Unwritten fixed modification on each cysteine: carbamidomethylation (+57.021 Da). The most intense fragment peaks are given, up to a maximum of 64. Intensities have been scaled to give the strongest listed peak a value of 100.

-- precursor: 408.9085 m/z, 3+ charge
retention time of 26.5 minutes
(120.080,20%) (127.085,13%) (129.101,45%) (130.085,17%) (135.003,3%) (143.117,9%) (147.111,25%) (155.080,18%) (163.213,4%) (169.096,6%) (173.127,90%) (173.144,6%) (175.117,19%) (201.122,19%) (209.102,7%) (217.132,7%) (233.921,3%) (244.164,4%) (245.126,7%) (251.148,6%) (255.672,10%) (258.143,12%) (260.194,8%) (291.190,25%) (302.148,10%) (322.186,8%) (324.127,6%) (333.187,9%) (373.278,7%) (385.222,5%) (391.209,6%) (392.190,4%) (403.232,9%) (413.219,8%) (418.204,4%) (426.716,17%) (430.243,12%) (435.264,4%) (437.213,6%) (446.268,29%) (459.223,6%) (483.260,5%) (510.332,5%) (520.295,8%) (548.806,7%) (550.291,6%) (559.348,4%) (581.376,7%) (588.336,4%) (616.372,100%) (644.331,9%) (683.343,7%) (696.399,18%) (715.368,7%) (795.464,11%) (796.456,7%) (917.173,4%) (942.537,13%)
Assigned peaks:
147.111 y1 +K
260.194 y2 +I
373.278 y3 +L
510.332 y4 +H
255.672 y4 2+
581.376 y5 +A
291.190 y5 2+
696.399 y6 +D
795.464 y7 +V
942.537 y8 +F
520.295 y9 2+ +P
548.806 y10 2+ +G
430.243 b4
644.331 b6 +VD
715.368 b7 +A
426.716 b8 2+ +H
483.260 b9 2+ +L
129.101 y1-H2O
130.085 y1-NH3
169.096 b2-NH3
413.219 b4-NH3
418.204 b8-NH3 2+
403.232 parent-NH3 3+
302.148 internal GPF
322.186 internal AHL
324.127 internal DAH
435.264 internal AHLI
437.213 internal DAHL
120.080 imm. F
Ranked matches:
- KGPFVDAHLIK, high, 99%
Molecular formula: C58H93N15O14; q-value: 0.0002; Measured neutral mass: 1223.704 Da; Order not shown by the fragments: none

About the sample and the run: Enzyme used for proteolysis: trypsin. Which instrument and fragmentation? Orbitrap Exploris 480 and HCD.